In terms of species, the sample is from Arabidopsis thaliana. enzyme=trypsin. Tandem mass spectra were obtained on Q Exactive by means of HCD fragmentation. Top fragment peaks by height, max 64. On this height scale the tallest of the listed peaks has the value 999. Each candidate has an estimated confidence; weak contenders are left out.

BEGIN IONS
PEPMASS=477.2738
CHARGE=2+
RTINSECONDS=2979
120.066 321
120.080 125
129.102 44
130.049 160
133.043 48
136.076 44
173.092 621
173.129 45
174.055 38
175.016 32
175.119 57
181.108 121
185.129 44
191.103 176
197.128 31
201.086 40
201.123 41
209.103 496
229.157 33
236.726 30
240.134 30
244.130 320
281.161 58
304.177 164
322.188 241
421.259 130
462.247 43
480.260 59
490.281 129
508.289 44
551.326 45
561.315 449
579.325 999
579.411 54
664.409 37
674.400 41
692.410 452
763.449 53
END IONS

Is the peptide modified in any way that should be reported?
No, nothing to report.

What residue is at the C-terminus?
Threonine, written T.

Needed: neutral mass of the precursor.
Multiplying (m/z − 1.00728) by 2 gives a neutral mass of 952.533 Da.

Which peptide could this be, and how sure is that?
HAIVSAIAAT
Reliability: very strong

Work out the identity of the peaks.
579.325 b6, 173.092 y2-H2O, 209.103 b2, 692.410 b7, 561.315 b6-H2O, 120.066 y1, 244.130 y3-H2O, 322.188 b3, 191.103 y2, 304.177 b3-H2O, 421.259 b4, 490.281 b5-H2O, 181.108 a2, 281.161 b6-H2O^2, 763.449 b8, 508.289 b5, 185.129 AI internal, 674.400 b7-H2O

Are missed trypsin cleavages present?
Count: 0.

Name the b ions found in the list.
b2, b3, b4, b5, b6, b7 and b8.

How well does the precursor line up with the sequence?
The m/z should be 477.2744 in theory, so the error is -1.2 ppm.